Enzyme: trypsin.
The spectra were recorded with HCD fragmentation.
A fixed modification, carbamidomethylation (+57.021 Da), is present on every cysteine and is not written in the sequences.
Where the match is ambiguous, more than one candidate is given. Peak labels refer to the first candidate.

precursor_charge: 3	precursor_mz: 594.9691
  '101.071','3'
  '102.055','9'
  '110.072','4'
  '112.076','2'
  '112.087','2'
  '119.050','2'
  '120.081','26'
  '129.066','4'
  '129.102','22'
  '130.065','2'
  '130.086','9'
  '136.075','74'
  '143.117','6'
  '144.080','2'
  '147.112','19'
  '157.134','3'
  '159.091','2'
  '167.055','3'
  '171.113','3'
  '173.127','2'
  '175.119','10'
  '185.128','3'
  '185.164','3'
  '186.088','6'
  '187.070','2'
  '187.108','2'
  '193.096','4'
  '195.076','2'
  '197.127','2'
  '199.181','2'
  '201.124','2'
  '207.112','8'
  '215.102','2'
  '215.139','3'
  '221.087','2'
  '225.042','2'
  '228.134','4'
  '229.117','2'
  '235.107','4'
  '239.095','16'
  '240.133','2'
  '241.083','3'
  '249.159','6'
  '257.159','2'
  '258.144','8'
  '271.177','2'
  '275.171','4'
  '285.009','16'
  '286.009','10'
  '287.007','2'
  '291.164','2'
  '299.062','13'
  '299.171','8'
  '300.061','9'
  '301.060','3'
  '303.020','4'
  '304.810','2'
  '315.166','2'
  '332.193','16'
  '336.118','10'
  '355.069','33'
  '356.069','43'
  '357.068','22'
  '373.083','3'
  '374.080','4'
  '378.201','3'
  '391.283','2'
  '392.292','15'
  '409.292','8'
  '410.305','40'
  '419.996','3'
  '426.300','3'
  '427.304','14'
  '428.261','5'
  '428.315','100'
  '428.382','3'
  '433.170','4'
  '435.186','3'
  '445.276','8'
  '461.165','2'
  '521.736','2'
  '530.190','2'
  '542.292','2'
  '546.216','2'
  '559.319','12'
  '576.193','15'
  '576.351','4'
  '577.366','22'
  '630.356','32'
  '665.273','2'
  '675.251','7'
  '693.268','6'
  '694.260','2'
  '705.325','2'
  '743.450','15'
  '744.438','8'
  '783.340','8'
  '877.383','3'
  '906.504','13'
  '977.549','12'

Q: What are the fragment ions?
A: 147.112 y1; 275.171 y2; 332.193 y3; 445.276 y4; 559.319 y5; 630.356 y6; 906.504 y8; 977.549 y9; 693.268 b6; 877.383 b8; 129.102 y1-H2O; 130.086 y1-NH3; 257.159 y2-H2O; 258.144 y2-NH3; 315.166 y3-NH3; 542.292 y5-NH3; 241.083 b2-H2O; 461.165 b4-H2O; 576.193 b5-H2O; 102.055 a1; 665.273 a6; 299.171 int LAN; 336.118 int GYD; 435.186 int GYDV; 101.071 immonium Q; 136.075 immonium Y

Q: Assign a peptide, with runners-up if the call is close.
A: EQ[Deamidated]GYDVIAYLANIGQK 99%

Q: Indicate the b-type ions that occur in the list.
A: b6 and b8.